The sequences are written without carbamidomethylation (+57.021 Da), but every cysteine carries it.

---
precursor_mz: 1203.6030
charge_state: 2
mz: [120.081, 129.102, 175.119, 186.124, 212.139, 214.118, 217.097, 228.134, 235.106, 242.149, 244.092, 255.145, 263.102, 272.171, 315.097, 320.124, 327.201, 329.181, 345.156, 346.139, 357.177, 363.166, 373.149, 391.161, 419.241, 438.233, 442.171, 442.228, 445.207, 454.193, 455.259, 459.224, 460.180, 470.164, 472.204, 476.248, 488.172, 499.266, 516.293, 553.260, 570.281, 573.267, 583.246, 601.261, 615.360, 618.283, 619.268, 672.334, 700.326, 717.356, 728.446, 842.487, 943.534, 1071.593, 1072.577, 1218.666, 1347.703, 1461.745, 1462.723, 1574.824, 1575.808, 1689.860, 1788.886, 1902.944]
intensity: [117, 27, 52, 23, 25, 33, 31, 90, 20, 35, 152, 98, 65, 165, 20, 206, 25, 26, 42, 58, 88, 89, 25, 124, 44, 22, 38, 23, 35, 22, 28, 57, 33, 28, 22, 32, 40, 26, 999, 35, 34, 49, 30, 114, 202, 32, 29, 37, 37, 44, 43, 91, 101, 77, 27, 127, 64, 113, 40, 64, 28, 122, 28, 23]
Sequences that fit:
#1 FDGALNVDLNEFQTNLVPFPR	firm
Theoretical neutral mass: 2405.2016 Da; Precursor mass error: -4.2 ppm; Explained intensity: 81%; Protein: Tubulin alpha-A chain (tba-1, P38668); Neutral mass: 2405.191 Da; Stretches of unproven order: F1-D2, L5-N6
Identified fragments:
mz,ion
175.119,y1+
272.171,y2+
419.241,y3+
516.293,y4+
615.360,y5+
728.446,y6+
842.487,y7+
943.534,y8+
1071.593,y9+
1218.666,y10+
1347.703,y11+
1461.745,y12+
1574.824,y13+
1689.860,y14+
263.102,b2+
320.124,b3+
391.161,b4+
618.283,b6+
717.356,b7+
255.145,y2-NH3+
499.266,y4-NH3+
373.149,b4-H2O+
601.261,b6-NH3+
700.326,b7-NH3+
235.106,a2+
363.166,a4+
186.124,internal NV-CO
214.118,internal NV
228.134,internal LN
242.149,internal GAL
244.092,internal NE
327.201,internal LNV
329.181,internal TNL
357.177,internal LNE
442.228,internal LNVD
472.204,internal DLNE
120.081,Imm-F

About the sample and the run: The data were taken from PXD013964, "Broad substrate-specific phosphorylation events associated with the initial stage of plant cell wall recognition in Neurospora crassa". Species of origin: Neurospora crassa. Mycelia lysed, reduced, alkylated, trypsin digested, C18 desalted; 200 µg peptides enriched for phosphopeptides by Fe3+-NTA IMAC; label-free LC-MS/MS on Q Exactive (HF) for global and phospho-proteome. Sample conditions: strain: FGSC 2489; genotype: wild type; medium: Vogel's salts, pre-grown on 2% sucrose; treatment: glucomannodextrins; dose: 2 mM; time: 2 minute. The peptides result from digestion with trypsin.